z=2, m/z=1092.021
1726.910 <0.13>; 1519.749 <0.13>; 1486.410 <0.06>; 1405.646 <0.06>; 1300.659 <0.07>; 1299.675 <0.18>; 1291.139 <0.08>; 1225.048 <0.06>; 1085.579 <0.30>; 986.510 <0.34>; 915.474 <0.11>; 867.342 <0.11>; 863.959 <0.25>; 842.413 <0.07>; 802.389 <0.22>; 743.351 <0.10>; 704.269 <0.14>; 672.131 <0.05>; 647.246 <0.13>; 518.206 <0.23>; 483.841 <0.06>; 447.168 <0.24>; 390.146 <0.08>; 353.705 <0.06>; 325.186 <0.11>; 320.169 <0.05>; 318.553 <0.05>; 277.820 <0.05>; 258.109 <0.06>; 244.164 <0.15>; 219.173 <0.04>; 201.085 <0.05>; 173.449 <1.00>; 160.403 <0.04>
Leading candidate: QMFGAEGYDVVAINDLTDPK [0.90]
Modifications: none
Bonds covered: 7 of 19
Stretches of unproven order: Q1-E6, G7-Y8, D9-V10, N14-D18, P19-K20
Peak identities: 201.085 [int(AE)] | 244.164 [y2] | 258.109 [int(GAE)] | 390.146 [b3-17] | 447.168 [b4-17] | 518.206 [b5-17] | 647.246 [b6-17] | 704.269 [b7-17] | 802.389 [y7] | 915.474 [y8] | 986.510 [y9] | 1085.579 [y10] | 1299.675 [y12] | 1519.749 [y14]

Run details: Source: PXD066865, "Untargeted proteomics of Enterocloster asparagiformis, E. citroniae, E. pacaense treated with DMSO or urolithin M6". Sample conditions: material: cell lysate; treatment: vehicle (DMSO); time: 4 h. Proteins were subjected to digestion with trypsin. Mass spectrometer: Orbitrap Fusion.